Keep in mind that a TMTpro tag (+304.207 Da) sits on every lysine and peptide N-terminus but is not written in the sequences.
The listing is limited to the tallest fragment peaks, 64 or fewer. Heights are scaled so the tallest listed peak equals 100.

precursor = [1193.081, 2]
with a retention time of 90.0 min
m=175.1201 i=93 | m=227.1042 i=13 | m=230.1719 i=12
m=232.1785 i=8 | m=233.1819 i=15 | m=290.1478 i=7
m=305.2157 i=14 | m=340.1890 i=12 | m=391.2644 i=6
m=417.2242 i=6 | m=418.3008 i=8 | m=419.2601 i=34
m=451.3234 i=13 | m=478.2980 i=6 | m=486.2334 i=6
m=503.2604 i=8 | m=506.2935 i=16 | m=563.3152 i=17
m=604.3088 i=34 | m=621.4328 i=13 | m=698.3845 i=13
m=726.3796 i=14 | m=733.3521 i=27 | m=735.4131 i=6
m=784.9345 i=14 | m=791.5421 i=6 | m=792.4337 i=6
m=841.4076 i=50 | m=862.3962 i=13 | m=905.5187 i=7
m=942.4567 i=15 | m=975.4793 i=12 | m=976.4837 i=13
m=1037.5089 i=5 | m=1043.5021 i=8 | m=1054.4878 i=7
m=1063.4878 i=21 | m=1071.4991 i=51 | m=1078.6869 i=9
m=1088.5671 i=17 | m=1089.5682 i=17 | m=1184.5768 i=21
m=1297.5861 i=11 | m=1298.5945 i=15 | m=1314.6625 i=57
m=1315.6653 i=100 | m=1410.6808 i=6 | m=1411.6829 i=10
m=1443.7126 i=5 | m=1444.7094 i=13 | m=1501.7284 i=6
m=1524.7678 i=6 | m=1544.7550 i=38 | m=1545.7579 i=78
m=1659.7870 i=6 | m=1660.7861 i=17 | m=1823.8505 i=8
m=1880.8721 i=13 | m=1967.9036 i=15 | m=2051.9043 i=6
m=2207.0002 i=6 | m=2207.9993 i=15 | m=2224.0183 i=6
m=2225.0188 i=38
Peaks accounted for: 175.1201 is y1 +R; 290.1478 is y2 +D; 503.2604 is y4 +NV; 604.3088 is y5 +T; 733.3521 is y6 +E; 862.3962 is y7 +E; 975.4793 is y8 +I; 1088.5671 is y9 +I; 1314.6625 is y11 +PE; 1443.7126 is y12 +E; 1544.7550 is y13 +T; 1659.7870 is y14 +D; 419.2601 is b1 +N; 506.2935 is b2 +S; 563.3152 is b3 +G; 726.3796 is b4 +Y; 841.4076 is b5 +D; 942.4567 is b6 +T; 1071.4991 is b7 +E; 1297.5861 is b9 +PE; 1410.6808 is b10 +I; 486.2334 is y4-NH3; 391.2644 is a1; 478.2980 is a2; 698.3845 is a4; 1043.5021 is a7; 1184.5768 is precursor-NH3++; 227.1042 is int EP; 340.1890 is int PEI; 305.2157 is tag ion; 976.4837 is y8 13C; 1089.5682 is y9 13C; 1298.5945 is b9 13C; 1411.6829 is b10 13C
First choice: NSGYDTEPEIIEETNVDR [99%]
Bond coverage: 15 of 17 | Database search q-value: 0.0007

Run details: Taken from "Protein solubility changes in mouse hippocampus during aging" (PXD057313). The sample was prepared from Mus musculus. Experimental condition: run type: fraction series; material: hippocampus; fraction: 8. Proteins were digested with trypsin. Fragment spectra were generated by HCD and measured on Orbitrap Exploris 480.